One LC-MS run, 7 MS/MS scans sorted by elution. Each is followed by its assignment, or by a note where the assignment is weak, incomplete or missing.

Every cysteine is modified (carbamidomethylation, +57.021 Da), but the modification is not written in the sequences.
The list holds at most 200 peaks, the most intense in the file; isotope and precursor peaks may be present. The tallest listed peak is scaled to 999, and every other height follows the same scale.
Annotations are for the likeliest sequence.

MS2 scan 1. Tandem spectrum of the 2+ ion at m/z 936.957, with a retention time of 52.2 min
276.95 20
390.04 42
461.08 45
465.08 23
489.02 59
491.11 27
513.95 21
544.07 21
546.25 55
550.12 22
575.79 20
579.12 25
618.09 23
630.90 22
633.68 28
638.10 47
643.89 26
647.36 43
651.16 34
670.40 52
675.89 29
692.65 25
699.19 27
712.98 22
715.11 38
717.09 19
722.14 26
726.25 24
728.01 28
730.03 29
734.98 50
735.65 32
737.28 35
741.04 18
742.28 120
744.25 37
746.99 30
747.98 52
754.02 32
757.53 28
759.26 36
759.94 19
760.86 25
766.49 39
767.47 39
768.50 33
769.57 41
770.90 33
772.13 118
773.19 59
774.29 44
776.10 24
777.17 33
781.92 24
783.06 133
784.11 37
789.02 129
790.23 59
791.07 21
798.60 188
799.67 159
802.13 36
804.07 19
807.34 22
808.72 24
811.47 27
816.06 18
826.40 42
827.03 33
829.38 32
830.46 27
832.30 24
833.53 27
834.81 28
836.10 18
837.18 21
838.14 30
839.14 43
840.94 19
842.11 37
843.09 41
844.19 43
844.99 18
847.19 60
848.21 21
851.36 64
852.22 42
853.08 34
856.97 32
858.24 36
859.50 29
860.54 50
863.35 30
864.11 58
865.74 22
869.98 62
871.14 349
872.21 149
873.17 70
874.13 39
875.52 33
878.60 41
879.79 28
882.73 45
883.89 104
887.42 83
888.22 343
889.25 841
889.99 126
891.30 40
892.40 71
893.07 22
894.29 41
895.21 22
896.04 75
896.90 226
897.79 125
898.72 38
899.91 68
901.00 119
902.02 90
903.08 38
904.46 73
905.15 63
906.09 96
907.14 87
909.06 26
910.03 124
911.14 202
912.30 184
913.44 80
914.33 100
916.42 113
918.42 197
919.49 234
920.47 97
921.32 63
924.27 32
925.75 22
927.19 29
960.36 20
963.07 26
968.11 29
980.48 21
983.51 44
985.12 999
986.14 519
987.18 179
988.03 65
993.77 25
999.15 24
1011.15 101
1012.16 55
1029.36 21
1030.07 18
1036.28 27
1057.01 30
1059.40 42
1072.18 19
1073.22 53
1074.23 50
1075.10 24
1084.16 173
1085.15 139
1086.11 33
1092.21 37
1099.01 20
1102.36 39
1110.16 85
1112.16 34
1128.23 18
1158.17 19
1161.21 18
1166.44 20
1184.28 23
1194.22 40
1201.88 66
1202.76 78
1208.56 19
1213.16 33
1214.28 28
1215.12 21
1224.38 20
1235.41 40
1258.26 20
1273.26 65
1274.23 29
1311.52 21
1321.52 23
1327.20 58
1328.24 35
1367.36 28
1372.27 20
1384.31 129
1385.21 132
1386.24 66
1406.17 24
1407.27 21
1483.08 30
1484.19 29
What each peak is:
- b2, 276.95
- b3, 390.04
- a4, 461.08
- b4, 489.02
- y5, 491.11
- y6, 638.10
- y14^2, 742.28
- b7-NH3, 772.13
- b7-NH3 13C, 773.19
- y7-H2O, 783.06
- b7, 789.02
- y15^2, 798.60
- b8-NH3 or y8-NH3, 871.14
- y8 or b8, 888.22
- y9, 985.12
- y9 13C, 986.14
- y10, 1084.16
- y10 13C, 1085.15
- b11, 1235.41
- y13, 1384.31
- y13 13C, 1385.21
Ranked matches:
  YILVGNEVPSYM[Oxidation]SEGAK	99%
Formula: C83H129N19O28S; Cleavages seen: 7 of 16; Order not shown by the fragments: Y1-I2, G5-E7, P9-Y11, S13-K17

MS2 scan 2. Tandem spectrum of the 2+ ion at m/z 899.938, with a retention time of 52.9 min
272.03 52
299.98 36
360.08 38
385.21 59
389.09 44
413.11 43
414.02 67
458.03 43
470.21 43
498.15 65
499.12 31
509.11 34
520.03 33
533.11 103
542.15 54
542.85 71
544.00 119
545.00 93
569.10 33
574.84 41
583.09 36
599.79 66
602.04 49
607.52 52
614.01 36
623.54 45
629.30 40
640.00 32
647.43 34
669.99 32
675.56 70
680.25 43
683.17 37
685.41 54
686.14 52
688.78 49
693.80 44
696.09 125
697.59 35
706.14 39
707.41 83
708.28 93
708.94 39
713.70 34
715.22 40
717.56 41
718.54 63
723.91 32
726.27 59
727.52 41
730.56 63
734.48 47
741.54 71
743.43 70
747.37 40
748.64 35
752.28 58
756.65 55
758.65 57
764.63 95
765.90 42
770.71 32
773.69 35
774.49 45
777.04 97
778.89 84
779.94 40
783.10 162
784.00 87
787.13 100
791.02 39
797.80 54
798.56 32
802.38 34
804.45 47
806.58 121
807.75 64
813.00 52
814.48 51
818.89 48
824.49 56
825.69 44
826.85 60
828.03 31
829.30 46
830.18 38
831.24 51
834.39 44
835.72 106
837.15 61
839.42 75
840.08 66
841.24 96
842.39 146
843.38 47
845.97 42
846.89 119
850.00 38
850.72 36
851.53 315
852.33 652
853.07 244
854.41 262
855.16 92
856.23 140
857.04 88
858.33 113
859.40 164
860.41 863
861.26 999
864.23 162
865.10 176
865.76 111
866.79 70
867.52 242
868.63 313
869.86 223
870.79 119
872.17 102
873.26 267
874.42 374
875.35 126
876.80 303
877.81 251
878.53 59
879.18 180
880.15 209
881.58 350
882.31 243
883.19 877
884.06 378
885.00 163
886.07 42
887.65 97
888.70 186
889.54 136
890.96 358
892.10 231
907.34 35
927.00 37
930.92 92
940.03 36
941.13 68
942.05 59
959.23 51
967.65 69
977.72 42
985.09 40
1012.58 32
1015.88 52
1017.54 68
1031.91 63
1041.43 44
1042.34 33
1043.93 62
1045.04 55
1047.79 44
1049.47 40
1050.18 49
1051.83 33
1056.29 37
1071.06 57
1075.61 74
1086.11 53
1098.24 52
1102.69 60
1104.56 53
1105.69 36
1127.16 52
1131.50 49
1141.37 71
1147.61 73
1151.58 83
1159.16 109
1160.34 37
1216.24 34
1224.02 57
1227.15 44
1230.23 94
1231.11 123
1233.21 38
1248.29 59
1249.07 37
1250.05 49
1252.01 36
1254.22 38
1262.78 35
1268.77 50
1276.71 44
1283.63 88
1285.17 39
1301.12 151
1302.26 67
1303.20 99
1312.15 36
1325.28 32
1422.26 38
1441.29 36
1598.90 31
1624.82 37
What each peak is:
- b3, 272.03
- b4, 385.21
- y5, 533.11
- y15^2, 764.63
- y17^2, 842.39
- prec-H2O^2, 890.96
- y13-H2O, 1283.63
- b17, 1624.82
Ranked matches:
  DGVLIAADM[Oxidation]GGSYGSTLR	65%
  DGVLLAADM[Oxidation]GGSYGSTLR	25%

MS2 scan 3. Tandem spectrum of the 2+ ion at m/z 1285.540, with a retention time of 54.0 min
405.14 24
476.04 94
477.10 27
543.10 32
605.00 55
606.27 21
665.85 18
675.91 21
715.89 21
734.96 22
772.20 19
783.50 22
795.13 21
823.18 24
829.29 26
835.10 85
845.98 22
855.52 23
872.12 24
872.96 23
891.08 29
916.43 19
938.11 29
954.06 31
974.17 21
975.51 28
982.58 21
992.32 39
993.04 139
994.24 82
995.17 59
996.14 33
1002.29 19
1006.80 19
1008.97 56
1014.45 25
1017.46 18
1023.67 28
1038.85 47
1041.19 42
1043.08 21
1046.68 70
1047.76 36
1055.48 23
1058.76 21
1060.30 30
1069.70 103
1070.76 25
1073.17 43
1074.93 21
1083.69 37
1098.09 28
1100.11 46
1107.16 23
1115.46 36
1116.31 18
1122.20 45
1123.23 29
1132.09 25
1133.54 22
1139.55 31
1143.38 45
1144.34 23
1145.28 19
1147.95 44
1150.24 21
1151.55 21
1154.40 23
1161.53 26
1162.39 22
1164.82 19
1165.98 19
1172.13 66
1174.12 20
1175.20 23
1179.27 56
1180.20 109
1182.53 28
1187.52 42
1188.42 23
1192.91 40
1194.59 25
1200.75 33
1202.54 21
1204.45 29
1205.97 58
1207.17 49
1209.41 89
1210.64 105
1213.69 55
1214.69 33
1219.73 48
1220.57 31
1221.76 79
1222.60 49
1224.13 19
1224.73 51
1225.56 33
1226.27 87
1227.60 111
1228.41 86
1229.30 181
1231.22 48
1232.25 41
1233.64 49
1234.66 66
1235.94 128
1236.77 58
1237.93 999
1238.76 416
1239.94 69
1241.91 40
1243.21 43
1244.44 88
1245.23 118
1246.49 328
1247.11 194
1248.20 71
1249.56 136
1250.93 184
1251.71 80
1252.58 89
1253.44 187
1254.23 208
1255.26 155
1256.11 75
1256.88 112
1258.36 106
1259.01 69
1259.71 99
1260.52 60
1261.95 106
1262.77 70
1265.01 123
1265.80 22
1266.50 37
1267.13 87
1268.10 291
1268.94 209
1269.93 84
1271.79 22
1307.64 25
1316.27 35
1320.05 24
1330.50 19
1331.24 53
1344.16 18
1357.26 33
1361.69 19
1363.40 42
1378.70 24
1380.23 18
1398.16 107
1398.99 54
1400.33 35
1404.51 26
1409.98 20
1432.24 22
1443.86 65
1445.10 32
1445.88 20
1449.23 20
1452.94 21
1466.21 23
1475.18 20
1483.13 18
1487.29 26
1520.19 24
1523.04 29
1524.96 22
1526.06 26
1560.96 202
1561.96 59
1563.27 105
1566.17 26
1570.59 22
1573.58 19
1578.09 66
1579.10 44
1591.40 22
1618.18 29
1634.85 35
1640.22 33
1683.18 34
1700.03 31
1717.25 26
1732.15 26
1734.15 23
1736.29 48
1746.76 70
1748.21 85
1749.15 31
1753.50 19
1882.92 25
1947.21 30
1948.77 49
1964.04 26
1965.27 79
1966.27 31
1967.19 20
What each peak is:
- y4, 476.04
- y4 13C, 477.10
- y7, 835.10
- y18^2, 1069.70
- y21^2, 1235.94
Ranked matches:
  VLGYSSSEWYM[Oxidation]EEGTTEEPM[Oxidation]GR	90%
Formula: C109H160N26O42S2; Cleavages seen: 4 of 21; Order not shown by the fragments: L2-Y4, S5-T15, T16-E18, P19-R22

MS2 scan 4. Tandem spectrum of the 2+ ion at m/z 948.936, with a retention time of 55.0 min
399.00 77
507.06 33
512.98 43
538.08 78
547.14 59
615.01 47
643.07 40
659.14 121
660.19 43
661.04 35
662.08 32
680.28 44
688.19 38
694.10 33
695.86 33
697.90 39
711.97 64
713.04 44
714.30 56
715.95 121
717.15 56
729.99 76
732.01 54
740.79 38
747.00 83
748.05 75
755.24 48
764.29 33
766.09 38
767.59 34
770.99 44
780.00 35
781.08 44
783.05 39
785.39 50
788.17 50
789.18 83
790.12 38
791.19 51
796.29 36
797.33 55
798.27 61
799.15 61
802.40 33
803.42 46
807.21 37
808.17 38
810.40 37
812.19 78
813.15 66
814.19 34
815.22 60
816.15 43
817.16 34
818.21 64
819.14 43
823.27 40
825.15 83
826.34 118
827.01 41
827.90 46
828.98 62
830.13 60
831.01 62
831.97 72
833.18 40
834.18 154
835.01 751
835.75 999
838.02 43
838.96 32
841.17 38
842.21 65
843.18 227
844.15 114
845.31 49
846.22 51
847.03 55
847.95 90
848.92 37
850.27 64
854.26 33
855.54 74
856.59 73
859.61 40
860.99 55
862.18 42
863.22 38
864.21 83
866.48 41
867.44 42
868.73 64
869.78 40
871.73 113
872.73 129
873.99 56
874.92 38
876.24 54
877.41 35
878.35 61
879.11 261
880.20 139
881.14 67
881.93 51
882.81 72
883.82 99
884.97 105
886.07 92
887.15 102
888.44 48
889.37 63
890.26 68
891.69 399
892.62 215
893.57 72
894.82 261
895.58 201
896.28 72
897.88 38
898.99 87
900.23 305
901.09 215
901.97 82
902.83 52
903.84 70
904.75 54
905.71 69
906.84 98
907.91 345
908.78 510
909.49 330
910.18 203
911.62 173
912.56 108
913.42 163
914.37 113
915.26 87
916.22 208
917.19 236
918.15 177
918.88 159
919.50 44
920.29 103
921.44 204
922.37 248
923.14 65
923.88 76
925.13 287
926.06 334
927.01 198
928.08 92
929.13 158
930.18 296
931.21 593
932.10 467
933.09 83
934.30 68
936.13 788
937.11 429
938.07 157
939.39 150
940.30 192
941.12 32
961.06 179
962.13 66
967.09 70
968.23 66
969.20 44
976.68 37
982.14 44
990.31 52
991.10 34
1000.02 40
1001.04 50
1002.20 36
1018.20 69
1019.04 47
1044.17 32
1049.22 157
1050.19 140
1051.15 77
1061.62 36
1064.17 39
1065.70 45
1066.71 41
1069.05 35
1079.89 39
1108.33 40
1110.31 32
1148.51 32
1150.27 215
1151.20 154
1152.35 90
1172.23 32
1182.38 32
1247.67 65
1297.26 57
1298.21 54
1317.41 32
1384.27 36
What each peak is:
- b5, 512.98
- y4, 538.08
- b7-NH3, 729.99
- b7, 747.00
- y15^2, 843.18
- b8, 847.95
- b8 13C, 848.92
- y7, 879.11
- y7 13C, 880.20
- y16^2, 891.69
- y8, 936.13
- y8 13C, 937.11
- b9, 961.06
- b9 13C, 962.13
- b10, 1018.20
- b10 13C, 1019.04
- y9, 1049.22
- y10, 1150.27
- y10 13C, 1151.20
Ranked matches:
  NPGEDSFTIGPEDTVYR	90%
Formula: C82H121N21O31; Cleavages seen: 8 of 16; Order not shown by the fragments: G3-D5, S6-F7, P11-D13, T14-R17

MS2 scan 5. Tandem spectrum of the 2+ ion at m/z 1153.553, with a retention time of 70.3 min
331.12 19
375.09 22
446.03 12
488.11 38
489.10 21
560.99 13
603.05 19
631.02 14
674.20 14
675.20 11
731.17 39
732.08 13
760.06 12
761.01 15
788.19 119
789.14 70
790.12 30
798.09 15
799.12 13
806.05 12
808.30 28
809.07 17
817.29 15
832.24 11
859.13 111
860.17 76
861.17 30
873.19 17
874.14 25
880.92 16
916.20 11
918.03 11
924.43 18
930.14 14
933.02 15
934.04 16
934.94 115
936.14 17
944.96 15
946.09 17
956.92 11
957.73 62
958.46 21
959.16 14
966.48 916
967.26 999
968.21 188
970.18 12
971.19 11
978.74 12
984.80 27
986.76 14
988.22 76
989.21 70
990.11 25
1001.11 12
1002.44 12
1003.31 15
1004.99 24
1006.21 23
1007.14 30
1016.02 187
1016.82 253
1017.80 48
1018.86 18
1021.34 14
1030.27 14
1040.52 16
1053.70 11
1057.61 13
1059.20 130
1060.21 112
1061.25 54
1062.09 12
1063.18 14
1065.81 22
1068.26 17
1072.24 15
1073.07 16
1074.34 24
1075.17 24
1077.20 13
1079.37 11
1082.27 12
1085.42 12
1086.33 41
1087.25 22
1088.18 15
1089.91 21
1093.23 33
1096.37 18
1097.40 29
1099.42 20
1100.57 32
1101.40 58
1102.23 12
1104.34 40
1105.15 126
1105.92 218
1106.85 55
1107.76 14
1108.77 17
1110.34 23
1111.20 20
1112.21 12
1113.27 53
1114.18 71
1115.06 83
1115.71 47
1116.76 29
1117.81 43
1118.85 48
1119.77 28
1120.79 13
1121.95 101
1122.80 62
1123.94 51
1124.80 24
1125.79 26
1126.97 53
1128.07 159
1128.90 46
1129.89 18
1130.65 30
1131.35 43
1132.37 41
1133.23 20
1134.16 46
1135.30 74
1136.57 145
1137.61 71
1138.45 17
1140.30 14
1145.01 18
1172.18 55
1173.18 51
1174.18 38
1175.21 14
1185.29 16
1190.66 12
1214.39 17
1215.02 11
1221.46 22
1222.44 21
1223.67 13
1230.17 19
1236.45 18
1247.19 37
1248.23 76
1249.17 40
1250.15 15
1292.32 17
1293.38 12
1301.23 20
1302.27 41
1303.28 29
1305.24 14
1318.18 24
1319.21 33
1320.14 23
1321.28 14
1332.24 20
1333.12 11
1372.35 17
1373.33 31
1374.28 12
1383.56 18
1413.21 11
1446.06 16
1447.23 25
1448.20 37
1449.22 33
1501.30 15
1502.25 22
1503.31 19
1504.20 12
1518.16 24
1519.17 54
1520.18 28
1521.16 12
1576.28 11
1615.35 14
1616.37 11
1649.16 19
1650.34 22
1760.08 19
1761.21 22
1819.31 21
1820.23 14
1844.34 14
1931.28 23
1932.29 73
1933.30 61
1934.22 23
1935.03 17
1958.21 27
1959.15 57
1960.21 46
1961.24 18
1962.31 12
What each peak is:
- b3, 375.09
- y4, 488.11
- y7, 731.17
- y7 13C, 732.08
- y8, 788.19
- y8 13C, 789.14
- y9, 859.13
- y9 13C, 860.17
- y19^2, 966.48
- y20^2, 1016.02
- y11, 1059.20
- b10, 1134.16
- b11, 1247.19
Ranked matches:
  FQVPGEM[Oxidation]EAEIAEAGGADSLLR	90%
Formula: C98H156N26O36S; Cleavages seen: 8 of 21; Order not shown by the fragments: F1-Q2, P4-E10, A12-E13, G16-D18, S19-R22

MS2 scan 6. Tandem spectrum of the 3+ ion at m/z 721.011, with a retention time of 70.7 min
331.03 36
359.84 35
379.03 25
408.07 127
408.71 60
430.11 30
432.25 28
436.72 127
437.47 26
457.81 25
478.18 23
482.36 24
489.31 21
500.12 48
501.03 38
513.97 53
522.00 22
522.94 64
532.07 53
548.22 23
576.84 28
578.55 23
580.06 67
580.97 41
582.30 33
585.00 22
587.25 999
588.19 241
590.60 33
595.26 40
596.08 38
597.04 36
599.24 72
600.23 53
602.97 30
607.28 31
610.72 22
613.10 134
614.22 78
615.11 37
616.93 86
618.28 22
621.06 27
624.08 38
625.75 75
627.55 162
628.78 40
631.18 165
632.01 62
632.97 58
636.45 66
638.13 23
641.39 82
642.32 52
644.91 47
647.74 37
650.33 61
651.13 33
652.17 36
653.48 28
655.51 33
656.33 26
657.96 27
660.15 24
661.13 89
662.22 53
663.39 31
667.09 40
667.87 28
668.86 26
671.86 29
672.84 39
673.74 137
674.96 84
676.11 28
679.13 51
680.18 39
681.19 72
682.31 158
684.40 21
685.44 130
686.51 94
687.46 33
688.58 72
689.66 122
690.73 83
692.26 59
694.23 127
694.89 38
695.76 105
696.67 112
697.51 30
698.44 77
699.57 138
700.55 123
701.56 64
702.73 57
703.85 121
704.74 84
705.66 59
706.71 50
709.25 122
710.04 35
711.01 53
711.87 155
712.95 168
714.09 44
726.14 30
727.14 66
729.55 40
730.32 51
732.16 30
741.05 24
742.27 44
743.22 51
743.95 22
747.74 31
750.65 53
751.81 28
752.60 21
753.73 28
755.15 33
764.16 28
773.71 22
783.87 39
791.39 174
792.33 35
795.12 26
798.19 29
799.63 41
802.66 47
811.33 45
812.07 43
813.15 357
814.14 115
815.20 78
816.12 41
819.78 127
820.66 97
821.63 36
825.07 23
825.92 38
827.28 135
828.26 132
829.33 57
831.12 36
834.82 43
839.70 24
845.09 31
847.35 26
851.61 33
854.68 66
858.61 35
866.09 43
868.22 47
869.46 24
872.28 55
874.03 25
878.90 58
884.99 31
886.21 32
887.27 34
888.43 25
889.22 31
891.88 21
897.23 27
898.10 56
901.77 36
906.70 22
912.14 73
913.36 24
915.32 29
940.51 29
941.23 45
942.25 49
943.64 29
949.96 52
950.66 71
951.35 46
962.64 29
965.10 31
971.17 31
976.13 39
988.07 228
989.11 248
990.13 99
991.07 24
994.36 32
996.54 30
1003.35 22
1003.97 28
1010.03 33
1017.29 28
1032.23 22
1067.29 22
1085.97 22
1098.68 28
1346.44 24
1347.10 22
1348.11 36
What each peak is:
- y9^2, 436.72
- y12^2, 587.25
- y6, 661.13
- b13^2, 673.74
- y14-H2O^2, 685.44
- y14^2, 694.23
- y16^2, 791.39
- y17^2, 819.78
Ranked matches:
  FDPYGPPDVPGFGPGPGQFGR	99%
Formula: C102H137N25O28; Cleavages seen: 7 of 20; Order not shown by the fragments: F1-Y4, D8-V9, P10-F12, P14-G15, P16-R21

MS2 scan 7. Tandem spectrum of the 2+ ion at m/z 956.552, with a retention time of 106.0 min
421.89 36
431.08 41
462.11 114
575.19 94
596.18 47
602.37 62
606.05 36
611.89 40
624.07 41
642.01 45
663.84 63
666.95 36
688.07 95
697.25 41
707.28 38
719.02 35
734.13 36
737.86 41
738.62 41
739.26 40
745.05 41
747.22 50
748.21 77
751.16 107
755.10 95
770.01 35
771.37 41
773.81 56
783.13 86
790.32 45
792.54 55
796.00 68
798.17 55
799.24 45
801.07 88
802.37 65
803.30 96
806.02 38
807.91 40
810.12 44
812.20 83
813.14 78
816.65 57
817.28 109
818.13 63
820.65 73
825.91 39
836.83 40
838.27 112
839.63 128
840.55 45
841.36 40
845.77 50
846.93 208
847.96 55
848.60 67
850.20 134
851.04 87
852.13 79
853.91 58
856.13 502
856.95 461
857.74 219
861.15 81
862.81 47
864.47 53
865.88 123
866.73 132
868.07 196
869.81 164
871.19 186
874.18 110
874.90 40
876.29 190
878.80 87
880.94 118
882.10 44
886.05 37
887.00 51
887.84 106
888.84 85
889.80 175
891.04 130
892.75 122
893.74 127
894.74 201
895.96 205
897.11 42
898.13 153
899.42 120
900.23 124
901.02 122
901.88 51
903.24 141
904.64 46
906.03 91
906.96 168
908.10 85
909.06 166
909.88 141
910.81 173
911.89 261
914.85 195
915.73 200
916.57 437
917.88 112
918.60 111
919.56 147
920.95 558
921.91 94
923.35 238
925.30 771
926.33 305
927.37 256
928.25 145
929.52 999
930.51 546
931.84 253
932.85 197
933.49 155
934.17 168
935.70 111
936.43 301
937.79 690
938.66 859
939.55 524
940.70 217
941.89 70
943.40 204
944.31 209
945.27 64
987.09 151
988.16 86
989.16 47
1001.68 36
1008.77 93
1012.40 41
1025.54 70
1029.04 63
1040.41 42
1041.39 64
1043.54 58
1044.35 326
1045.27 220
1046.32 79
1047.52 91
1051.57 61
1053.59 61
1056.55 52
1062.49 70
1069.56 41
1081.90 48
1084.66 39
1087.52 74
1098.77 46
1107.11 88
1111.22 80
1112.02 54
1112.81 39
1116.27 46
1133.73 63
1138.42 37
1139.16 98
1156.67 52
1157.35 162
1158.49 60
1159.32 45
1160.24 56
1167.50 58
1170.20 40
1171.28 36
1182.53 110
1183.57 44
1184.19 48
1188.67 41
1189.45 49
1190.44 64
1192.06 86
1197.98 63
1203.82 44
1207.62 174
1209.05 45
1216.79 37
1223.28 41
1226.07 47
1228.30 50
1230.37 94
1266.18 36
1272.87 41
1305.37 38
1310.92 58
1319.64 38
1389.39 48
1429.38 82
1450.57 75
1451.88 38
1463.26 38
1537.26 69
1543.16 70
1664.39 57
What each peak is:
- y4, 462.11
- y5, 575.19
- y17^2, 900.23
- b10, 925.30
- b10 13C, 926.33
- y9, 1044.35
- y9 13C, 1045.27
- b13-H2O, 1319.64
Ranked matches:
  ISPADGTLIGWILLSSLR	90%
Formula: C88H146N22O25; Cleavages seen: 5 of 17; Order not shown by the fragments: S2-I9, W11-L13, S15-R18

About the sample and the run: Digested with trypsin. Fragmentation mode: CID. Fragment m/z values are accurate only to about 0.5.